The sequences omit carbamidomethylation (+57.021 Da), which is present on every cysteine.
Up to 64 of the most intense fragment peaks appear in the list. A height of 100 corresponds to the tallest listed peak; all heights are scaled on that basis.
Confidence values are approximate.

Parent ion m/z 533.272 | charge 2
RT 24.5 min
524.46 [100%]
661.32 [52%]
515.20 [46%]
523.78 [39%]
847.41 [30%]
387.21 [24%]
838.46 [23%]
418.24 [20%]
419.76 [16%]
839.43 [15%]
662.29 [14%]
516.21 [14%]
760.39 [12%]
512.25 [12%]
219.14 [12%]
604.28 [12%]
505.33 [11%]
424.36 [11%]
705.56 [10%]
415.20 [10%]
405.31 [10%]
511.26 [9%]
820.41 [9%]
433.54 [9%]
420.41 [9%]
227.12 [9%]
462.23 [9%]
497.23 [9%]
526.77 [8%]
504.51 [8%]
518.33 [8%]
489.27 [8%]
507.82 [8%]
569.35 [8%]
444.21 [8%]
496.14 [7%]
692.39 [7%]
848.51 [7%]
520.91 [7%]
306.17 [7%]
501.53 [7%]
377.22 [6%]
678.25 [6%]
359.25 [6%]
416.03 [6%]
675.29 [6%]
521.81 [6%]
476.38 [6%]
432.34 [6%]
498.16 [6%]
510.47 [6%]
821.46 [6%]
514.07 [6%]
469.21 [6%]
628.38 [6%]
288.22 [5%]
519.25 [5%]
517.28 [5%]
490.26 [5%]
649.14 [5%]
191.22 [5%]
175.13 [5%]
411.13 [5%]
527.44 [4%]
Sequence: FASVGADGSVR
Match confidence: 99%
Modified residues: none; Calculated mass: 1064.5251 Da; Explained intensity: 50%; Cleavages seen: 6 of 10; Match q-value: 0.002; Neutral mass: 1064.529 Da; Peptide ends: one end was not made by the enzyme; Residues whose order the peaks leave open: F1-A2, A6-D7, G8-V10
Fragment matches:
175.13,y1
191.22,a2
219.14,b2
288.22,b3-H2O
306.17,b3
377.22,a4
387.21,b4-H2O
405.31,b4
418.24,y4
424.36,y9²⁺
444.21,b5-H2O
462.23,b5
515.20,b6-H2O
524.46,precursor-H2O²⁺
604.28,y6
661.32,y7
662.29,y7 isotope
760.39,y8
847.41,y9
848.51,y9 isotope

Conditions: Instrument: Orbitrap Fusion ETD, CID. The fragment scans are low resolution (about ±0.5 m/z). No biological sample was used; the peptides were synthesised.